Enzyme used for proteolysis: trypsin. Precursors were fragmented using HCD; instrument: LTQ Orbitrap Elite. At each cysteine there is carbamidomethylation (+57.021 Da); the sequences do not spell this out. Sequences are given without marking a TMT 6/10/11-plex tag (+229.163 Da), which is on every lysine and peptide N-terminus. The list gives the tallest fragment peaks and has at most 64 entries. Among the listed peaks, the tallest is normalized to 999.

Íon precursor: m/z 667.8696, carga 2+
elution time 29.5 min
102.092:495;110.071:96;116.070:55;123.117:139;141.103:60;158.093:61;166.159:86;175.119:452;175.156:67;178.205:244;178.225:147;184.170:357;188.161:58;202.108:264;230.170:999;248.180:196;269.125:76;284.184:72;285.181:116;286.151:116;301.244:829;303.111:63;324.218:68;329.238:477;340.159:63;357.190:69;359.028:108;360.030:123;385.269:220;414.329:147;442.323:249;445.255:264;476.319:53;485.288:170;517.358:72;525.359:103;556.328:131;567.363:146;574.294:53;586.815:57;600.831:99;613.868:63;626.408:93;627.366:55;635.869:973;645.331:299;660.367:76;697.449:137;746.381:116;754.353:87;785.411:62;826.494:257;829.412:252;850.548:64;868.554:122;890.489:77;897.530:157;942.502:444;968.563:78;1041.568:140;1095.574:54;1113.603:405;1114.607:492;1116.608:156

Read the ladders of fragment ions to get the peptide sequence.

The precursor appears at m/z 667.8696 with charge 2+; its neutral mass is 1333.725 Da.

y ions: C-terminus first, starting mass water plus a proton (19.018):
y1 175.119: +156.101 = R
y ion 445.255: +270.136 = a gap (could be N + R, in either order)
y ion 574.294: +129.039 = E
y ion 645.331: +71.037 = A
y ion 746.381: +101.050 = T
From the last y ion to the whole peptide (MH+): 588.35 = a gap that this step does not resolve

With a proton (1.007) as the starting point, the b ladder from the N-terminus reads:
b1 329.238: +328.231 = V with the terminal +229.16
b2 442.323: +113.085 = L/I
b ion 890.489: +448.166 = a gap that this step does not resolve

Given the precursor mass, the b ion at 442.323 and the y ion at 746.381 break bonds that are 147.04 apart: M(+15.99)

These singly charged ions give only part of the sequence: VLM(ox)TAE{270.136}R. Read L as L or I.

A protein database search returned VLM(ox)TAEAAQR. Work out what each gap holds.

- AAQ: calculated 270.133, observed 270.136
The peptide's calculated mass is 1333.723 Da.

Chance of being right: 0.99
Annotated peaks: y1-NH3 at 158.093, y1 at 175.119, intact tag at 230.170, y2-NH3 at 286.151, a1 at 301.244, b1 at 329.238, y3-NH3 at 357.190, a2 at 414.329, b2 at 442.323, y4 at 445.255, b3-CH4SO at 525.359, y5 at 574.294, b4-CH4SO at 626.408, prec-CH4SO(2+) at 635.869, y6 at 645.331, b5-CH4SO at 697.449, y7 at 746.381, b6-CH4SO at 826.494, y8-CH4SO at 829.412, b6 at 890.489, b7-CH4SO at 897.530, y9-CH4SO at 942.502, b8-CH4SO at 968.563